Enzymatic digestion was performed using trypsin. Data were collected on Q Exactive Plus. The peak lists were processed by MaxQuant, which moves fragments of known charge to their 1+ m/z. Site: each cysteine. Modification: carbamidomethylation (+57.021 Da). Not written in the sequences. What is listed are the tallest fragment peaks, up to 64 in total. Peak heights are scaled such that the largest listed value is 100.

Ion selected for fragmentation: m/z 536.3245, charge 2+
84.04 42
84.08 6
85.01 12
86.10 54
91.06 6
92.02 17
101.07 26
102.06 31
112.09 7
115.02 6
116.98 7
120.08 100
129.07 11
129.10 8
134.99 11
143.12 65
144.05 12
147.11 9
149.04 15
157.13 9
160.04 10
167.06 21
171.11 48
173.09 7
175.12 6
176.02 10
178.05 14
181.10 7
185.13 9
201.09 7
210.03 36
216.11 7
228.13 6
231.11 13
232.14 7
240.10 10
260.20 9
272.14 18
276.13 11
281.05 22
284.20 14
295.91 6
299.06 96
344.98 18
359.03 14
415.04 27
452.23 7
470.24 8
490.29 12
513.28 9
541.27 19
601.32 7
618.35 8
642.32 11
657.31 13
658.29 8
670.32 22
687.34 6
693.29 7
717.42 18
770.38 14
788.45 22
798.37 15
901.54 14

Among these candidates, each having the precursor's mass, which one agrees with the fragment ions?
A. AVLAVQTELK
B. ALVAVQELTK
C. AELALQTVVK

A

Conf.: almost certain, 99%
Interpreted peaks:
147.11 → y1
260.20 → y2
490.29 → y4
618.35 → y5
717.42 → y6
788.45 → y7
901.54 → y8
171.11 → b2
284.20 → b3
129.10 → y1-18
601.32 → y5-17
143.12 → a2
84.04 → immonium E-18
84.08 → immonium K-17
86.10 → immonium L/I
101.07 → immonium Q
102.06 → immonium E